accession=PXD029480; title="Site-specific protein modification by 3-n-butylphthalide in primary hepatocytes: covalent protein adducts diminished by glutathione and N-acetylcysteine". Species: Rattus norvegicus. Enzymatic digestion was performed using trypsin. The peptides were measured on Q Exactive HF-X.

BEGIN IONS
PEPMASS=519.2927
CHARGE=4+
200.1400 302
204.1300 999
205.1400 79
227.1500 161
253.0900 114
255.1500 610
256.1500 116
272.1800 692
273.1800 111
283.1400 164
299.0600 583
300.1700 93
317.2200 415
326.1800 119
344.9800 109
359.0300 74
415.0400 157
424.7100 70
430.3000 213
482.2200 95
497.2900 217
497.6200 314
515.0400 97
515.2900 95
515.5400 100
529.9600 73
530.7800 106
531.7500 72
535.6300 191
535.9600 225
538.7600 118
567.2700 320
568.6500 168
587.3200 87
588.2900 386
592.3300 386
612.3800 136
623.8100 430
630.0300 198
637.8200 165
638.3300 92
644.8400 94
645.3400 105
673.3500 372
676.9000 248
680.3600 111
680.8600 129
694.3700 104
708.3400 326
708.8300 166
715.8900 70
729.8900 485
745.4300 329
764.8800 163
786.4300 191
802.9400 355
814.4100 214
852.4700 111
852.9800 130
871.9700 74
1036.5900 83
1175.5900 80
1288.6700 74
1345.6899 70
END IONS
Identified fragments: y3 317.2200, y4 430.3000, y11++ 612.3800, y12++ 676.9000, y13++ 745.4300, y13+++ 497.2900, y14++ 802.9400, y14+++ 535.6300, y15++ 852.4700, y15+++ 568.6500, y16+++ 592.3300, y17+++ 630.0300, b2 300.1700, b12-NH3++ 708.3400, b13-NH3++ 764.8800, b14-NH3++ 814.4100, a2 272.1800, prec-NH3++++ 515.0400, y13+++ isotope 497.6200, prec-NH3++++ isotope 515.2900, prec-NH3++++ 2nd isotope 515.5400, y14+++ isotope 535.9600
Best hit: WLAVDHENVRPDIVLLGK, probability 99%
Modifications: none | Mass error: +2.2 ppm | Explained intensity: 40% | Backbone bonds with an ion: 9 of 17 | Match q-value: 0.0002 | Source protein: Ornithine aminotransferase, mitochondrial (Oat, P04182) | Location: 275-292